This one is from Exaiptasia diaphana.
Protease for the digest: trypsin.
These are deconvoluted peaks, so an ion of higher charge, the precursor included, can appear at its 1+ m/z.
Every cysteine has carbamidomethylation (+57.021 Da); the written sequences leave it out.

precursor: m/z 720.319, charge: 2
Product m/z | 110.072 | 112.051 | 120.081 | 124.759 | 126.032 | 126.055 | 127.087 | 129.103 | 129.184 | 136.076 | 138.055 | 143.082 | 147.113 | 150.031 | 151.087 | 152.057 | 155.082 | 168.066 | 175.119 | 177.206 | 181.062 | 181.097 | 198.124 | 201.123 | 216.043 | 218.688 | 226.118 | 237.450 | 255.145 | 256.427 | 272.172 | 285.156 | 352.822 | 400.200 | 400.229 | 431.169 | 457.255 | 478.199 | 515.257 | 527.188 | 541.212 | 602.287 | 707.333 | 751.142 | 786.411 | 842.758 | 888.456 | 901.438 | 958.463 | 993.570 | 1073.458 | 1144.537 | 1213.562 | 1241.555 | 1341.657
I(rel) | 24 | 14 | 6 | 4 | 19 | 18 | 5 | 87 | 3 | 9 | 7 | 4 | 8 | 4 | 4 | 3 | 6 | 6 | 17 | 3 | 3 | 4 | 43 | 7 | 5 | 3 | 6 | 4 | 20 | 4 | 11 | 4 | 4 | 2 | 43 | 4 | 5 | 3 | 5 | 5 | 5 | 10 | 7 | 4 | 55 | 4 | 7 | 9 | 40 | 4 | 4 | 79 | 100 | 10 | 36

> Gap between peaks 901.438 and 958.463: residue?
Difference 57.025, in line with glycine (G) (residue mass 57.021).

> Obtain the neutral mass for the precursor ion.
1438.623 Da, obtained as 2 × (m/z − 1.00728).

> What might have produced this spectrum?
1. KS[Phospho]WGDAISDQPR | 99%

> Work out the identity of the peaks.
y1	175.119
b2-H3PO4	198.124
internal IS	201.123
internal QP	226.118
y2-NH3	255.145
y2	272.172
y3	400.229
y4	515.257
y5	602.287
y7	786.411
y8	901.438
y9	958.463
y10	1144.537
y11-H3PO4	1213.562

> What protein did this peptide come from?
GTPase-activating Rap/Ran-GAP domain-like protein 3 (A0A913Y9A1), residues 461 to 472 (shared; other genes: 1).

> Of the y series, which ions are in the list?
y1, y2, y3, y4, y5, y7, y8, y9 and y10.

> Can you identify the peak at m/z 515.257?
The annotation at m/z 515.257 is y4, which stands for the last 4 residues (DQPR), charge 1+.